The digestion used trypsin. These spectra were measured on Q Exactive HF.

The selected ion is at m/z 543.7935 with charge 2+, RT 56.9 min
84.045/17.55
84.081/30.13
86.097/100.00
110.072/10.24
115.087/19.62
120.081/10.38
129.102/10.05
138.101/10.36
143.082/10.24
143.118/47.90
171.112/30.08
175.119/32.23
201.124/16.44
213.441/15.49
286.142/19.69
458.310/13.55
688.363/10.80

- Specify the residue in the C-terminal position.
  R, arginine.

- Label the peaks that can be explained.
  immonium L/I 86.097, a2 143.118, b2 171.112, y1 175.119, b3 286.142, y4 458.310, y6 688.363

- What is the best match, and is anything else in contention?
  VADIDDALVR
Probability correct: 0.99

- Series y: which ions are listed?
  y1, y4 and y6.

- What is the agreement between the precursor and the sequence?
  Error in ppm: +0.7 (calculated m/z 543.7931).